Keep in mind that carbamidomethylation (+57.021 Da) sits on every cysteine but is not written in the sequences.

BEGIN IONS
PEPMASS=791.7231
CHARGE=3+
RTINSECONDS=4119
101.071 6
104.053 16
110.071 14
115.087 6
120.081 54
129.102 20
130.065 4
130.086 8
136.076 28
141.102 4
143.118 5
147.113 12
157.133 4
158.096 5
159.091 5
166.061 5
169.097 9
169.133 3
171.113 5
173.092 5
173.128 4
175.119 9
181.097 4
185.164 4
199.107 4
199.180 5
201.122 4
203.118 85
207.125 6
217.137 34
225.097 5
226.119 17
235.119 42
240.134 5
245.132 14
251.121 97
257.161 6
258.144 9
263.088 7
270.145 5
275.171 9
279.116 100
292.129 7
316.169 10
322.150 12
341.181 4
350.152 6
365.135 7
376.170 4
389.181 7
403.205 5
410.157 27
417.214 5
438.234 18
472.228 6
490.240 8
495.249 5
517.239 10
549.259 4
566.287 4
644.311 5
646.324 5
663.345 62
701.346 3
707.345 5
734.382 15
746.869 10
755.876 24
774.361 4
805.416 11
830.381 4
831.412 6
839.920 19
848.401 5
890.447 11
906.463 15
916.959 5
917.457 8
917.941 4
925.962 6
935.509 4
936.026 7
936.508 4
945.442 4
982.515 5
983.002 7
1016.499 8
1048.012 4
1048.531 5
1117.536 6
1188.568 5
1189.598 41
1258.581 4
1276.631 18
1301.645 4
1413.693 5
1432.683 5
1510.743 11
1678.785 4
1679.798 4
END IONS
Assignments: y1 (147.113); y2 (275.171); y3 (438.234); y4 (566.287); y5 (663.345); y6 (734.382); y7 (805.416); y8 (906.463); y10 (1189.598); y11 (1276.631); y12 (1413.693); y12^2 (707.345); y13 (1510.743); y13^2 (755.876); y15^2 (839.920); y16^2 (890.447); y17^2 (925.962); b2 (279.116); b3 (410.157); y1-H2O (129.102); y1-NH3 (130.086); y2-H2O (257.161); y2-NH3 (258.144); y5-NH3 (646.324); y13-H2O^2 (746.869); y15-NH3^2 (831.412); y17-H2O^2 (916.959); y17-NH3^2 (917.457); b7-H2O (774.361); a2 (251.121); internal PA-CO (141.102); internal PA (169.097); internal TP-CO (171.113); internal AT (173.092); internal TP-H2O (181.097); internal TP (199.107); internal PH-CO (207.125); internal MI-CO (217.137); internal HS (225.097); internal PQ (226.119); internal PH (235.119); internal AAP (240.134); internal MI (245.132); internal MM (263.088); internal ATP (270.145); internal QY (292.129); internal MIA (316.169); internal PHS (322.150); internal ATPA (341.181); internal MMI (376.170); internal PQY (389.181); internal PAPH (403.205); internal MIAT (417.214); internal PAPHS (490.240); internal PQYQ (517.239); imm. Q (101.071); imm. M (104.053); imm. H (110.071); imm. F (120.081); imm. Y (136.076); imm. W (159.091)
Hits:
1) FMMIATPAPHSPWTAAPQYQK | 0.99
Calculated monoisotopic mass: 2372.1446 Da
Intensity explained: 78%
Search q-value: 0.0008
Measured neutral mass: 2372.147 Da
Residues whose order the peaks leave open: F1-M2, P7-A8, P12-W13

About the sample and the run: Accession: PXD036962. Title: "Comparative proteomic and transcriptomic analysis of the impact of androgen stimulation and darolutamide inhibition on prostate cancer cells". The origin of the sample is Homo sapiens. Sample details: strain: VCaP; material: prostate cancer cell line. Proteolytic enzyme: trypsin. For these measurements the instrument was Q Exactive Plus and fragmentation was done by HCD.